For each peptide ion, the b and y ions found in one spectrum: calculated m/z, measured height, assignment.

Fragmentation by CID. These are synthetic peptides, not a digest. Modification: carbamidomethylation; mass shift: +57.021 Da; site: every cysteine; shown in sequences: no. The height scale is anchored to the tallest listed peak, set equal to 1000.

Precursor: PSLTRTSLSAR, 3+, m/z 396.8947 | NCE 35
167.098[9] "y3 2+"
175.119[10] "y1"
185.092[38] "b2"
223.640[1] "y4 2+"
246.156[4] "y2"
267.156[1] "y5 2+"
278.166[10] "b5 2+"
298.176[7] "b3"
317.680[3] "y6 2+"
328.690[11] "b6 2+"
333.188[28] "y3"
372.206[23] "b7 2+"
428.748[4] "b8 2+"
446.254[129] "y8 2+"
446.272[129] "y4"
472.264[6] "b9 2+"
502.796[553] "y9 2+"
507.783[5] "b10 2+"
533.304[8] "y5"
546.312[1000] "y10 2+"
555.325[4] "b5"
634.352[9] "y6"
656.373[1] "b6"
743.405[2] "b7"
790.453[1] "y7"
856.489[2] "b8"
943.521[1] "b9"
1014.558[1] "b10"

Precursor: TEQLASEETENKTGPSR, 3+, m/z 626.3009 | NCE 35
180.106[1] "y3 2+"
208.616[1] "y4 2+"
231.098[83] "b2"
259.140[1] "y5 2+"
262.151[1] "y2"
323.188[4] "y6 2+"
359.156[74] "b3"
359.204[74] "y3"
380.209[11] "y7 2+"
416.225[21] "y4"
444.730[21] "y8 2+"
472.240[60] "b4"
495.254[43] "y9 2+"
517.273[31] "y5"
543.277[91] "b5"
559.775[26] "y10 2+"
630.309[1] "b6"
645.368[2] "y6"
667.813[332] "y12 2+"
680.815[3] "b12 2+"
703.331[273] "y13 2+"
731.339[13] "b13 2+"
759.873[432] "y14 2+"
808.376[1] "b15 2+"
823.903[1000] "y15 2+"
851.892[1] "b16 2+"
888.395[25] "b8"
888.424[25] "y16 2+"
888.453[25] "y8"
989.442[5] "b9"
989.501[5] "y9"
1118.485[2] "b10"
1118.544[2] "y10"
1232.528[1] "b11"
1334.618[1] "y12"
1360.623[1] "b12"
1461.670[1] "b13"

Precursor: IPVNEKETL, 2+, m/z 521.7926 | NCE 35
211.144[39] "b2"
233.150[33] "y2"
310.169[24] "y5 2+"
310.213[24] "b3"
341.200[3] "b6 2+"
362.192[5] "y3"
367.190[1] "y6 2+"
405.721[6] "b7 2+"
416.724[16] "y7 2+"
424.255[13] "b4"
456.245[126] "b8 2+"
465.251[1000] "y8 2+"
490.287[42] "y4"
553.298[25] "b5"
619.330[28] "y5"
681.393[25] "b6"
733.373[152] "y6"
810.436[35] "b7"
832.441[122] "y7"
911.483[28] "b8"
929.494[111] "y8"

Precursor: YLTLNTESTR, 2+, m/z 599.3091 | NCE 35
175.119[7] "y1"
276.167[27] "y2"
277.155[254] "b2"
297.148[1] "y5 2+"
354.170[3] "y6 2+"
363.199[89] "y3"
378.202[152] "b3"
410.712[4] "y7 2+"
461.235[112] "y8 2+"
491.286[44] "b4"
492.241[110] "y4"
517.777[34] "y9 2+"
593.289[137] "y5"
605.329[11] "b5"
706.377[26] "b6"
707.332[416] "y6"
820.416[229] "y7"
835.420[25] "b7"
921.464[1000] "y8"
922.452[396] "b8"
1023.499[11] "b9"
1034.548[22] "y9"

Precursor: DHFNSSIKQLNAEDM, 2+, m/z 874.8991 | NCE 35
253.093[46] "b2"
265.085[19] "y2"
394.128[24] "y3"
400.162[108] "b3"
401.180[29] "b7 2+"
465.165[34] "y4"
465.227[34] "b8 2+"
514.204[71] "b4"
529.257[7] "b9 2+"
531.268[7] "y9 2+"
579.208[73] "y5"
585.799[19] "b10 2+"
601.237[75] "b5"
618.300[2] "y11 2+"
642.820[44] "b11 2+"
675.322[12] "y12 2+"
678.339[150] "b12 2+"
688.269[52] "b6"
692.292[71] "y6"
742.860[448] "b13 2+"
800.374[1000] "b14 2+"
801.353[449] "b7"
817.386[328] "y14 2+"
820.351[137] "y7"

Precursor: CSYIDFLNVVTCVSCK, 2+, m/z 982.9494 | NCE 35
307.143[43] "y2"
394.175[315] "y3"
411.133[192] "b3"
493.244[118] "y4"
524.217[74] "b4"
590.297[11] "y10 2+"
639.244[123] "b5"
653.275[334] "y5"
721.344[49] "y12 2+"
754.322[1000] "y6"
786.313[164] "b6"
853.391[882] "y7"
859.418[73] "y14 2+"
899.397[277] "b7"
952.459[378] "y8"
1013.440[96] "b8"
1066.502[963] "y9"
1112.508[408] "b9"
1179.586[449] "y10"
1211.577[338] "b10"
1312.624[125] "b11"
1326.654[334] "y11"
1441.681[571] "y12"
1472.655[59] "b12"
1554.766[205] "y13"
1571.723[202] "b13"
1658.755[66] "b14"
1717.829[28] "y14"
1818.786[17] "b15"